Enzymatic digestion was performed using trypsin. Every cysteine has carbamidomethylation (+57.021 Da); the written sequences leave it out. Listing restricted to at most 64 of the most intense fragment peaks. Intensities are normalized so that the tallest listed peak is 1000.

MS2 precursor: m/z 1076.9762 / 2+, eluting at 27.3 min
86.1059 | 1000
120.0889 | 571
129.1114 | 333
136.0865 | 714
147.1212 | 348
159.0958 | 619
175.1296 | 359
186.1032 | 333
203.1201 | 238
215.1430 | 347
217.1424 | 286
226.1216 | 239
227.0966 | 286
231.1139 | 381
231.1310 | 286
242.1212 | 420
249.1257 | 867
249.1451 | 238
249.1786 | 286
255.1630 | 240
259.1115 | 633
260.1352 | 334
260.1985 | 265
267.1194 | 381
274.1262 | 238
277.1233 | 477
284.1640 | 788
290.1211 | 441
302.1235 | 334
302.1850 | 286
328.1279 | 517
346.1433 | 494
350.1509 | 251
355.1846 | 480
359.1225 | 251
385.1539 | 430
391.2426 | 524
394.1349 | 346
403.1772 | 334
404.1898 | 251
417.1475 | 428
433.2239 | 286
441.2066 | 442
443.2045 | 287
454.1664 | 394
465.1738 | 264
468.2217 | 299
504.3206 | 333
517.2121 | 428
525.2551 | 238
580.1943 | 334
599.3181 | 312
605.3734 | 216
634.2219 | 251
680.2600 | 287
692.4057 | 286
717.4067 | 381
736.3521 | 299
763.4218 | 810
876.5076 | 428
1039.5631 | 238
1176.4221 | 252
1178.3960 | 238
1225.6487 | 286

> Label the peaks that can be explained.
y(2) 260.20; y(3) 391.24; y(4) 504.32; y(5) 605.37; y(6) 692.41; y(7) 763.42; y(8) 876.51; y(9) 1039.56; y(10) 1225.65; b(2) 277.12; b(2)-H2O 259.11; b(3)-H2O 346.14; b(4)-H2O 403.18; b(5)-H2O 517.21; b(6)-H2O 680.26; a(2) 249.13; internal DDW 417.15; internal DWY 465.17

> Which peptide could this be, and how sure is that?
1) EFSGNYDDWYIASTLMIK (0.90)

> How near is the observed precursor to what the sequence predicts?
-20.6 ppm, based on a calculated m/z of 1076.9984.